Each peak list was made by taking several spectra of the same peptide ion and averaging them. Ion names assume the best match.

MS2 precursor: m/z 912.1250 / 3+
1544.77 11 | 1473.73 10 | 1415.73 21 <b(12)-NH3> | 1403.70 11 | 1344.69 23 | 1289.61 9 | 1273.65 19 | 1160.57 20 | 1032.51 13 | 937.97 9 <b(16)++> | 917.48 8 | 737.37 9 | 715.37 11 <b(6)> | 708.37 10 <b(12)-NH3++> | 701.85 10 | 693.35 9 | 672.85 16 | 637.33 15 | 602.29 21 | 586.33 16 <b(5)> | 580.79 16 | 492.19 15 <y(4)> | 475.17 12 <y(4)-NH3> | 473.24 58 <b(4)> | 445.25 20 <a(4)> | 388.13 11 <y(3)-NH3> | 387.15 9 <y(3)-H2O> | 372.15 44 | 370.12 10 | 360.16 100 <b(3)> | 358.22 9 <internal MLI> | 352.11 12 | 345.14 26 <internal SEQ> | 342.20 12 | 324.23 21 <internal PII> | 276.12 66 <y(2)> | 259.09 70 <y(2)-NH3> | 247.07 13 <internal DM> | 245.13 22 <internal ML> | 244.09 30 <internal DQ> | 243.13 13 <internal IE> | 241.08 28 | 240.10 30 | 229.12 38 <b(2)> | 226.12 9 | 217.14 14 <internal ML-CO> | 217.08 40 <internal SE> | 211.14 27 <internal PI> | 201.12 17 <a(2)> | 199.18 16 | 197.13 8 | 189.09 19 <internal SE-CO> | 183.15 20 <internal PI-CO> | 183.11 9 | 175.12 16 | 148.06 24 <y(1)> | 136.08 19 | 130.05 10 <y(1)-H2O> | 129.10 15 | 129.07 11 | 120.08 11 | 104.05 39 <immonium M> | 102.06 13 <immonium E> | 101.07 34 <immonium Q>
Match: LDMLIEPIIQEHQADQLAALSEQE - 0.90
Modified residues: none | Molecular formula: C118H192N30O42S | Matched intensity: 65% | Cleavages seen: 9 of 23 | Species: Escherichia coli | Residues the ladder does not order: L1-D2, P7-Q16, L17-L20, S21-E22

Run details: Origin (species): Escherichia coli. Fragmentation type: HCD.